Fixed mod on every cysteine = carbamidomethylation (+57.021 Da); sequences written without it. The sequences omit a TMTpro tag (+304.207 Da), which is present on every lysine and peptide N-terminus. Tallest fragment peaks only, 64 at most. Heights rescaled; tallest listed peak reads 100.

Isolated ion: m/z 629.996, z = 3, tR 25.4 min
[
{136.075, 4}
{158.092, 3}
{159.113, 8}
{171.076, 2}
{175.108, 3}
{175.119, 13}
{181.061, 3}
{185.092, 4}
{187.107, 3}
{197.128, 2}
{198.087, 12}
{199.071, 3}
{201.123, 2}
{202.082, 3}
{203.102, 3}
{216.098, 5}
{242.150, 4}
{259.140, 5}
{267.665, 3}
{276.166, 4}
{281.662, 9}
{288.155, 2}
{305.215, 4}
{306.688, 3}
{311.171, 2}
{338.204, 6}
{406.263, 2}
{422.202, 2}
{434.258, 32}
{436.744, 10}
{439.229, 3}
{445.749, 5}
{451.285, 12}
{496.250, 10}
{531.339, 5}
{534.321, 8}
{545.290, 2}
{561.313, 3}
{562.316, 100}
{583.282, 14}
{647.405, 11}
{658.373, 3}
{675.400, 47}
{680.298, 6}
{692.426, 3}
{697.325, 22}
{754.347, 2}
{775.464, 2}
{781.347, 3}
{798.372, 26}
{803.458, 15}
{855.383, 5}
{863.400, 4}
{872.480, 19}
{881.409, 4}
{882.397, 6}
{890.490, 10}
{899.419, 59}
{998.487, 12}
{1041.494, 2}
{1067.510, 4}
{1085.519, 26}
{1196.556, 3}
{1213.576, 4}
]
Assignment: EQLQSVTTNSGYTR (prob. 99%)
Modifications: only the fixed ones
Elemental formula: C73[13C]7H131N21[15N]2O29
Intensity explained: 86%
Backbone bonds with an ion: 13 of 13
Species: Homo sapiens
Observed mass: 1886.966 Da
Order taken from the database: none
Ion assignments:
  136.075 imm Y
  158.092 y1-NH3
  159.113 int(SV-CO)
  175.108 int(TT-CO)
  175.119 y1
  185.092 int(TT-H2O)
  187.107 int(SV)
  198.087 int(QS-H2O)
  201.123 int(VT)
  202.082 int(NS)
  203.102 int(TT)
  216.098 int(QS)
  242.150 int(QL)
  259.140 y2-NH3
  276.166 y2
  288.155 int(SVT)
  305.215 cleaved tag
  406.263 a1
  422.202 y3-NH3
  434.258 b1
  439.229 y3
  496.250 y4
  534.321 a2
  545.290 b2-NH3
  562.316 b2
  583.282 y5
  647.405 a3
  658.373 b3-NH3
  675.400 b3
  680.298 y6-NH3
  697.325 y6
  775.464 a4
  781.347 y7-NH3
  798.372 y7
  803.458 b4
  872.480 b5-H2O
  881.409 y8-H2O
  882.397 y8-NH3
  890.490 b5
  899.419 y8
  998.487 y9
  1067.510 y10-H2O
  1085.519 y10
  1196.556 y11-NH3
  1213.576 y11

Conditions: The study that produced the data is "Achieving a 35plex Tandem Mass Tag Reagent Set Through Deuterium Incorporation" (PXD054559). Origin (species): Homo sapiens. Sample conditions: material: cells. Digestion of the proteins employed trypsin. The peptide ions were fragmented by HCD.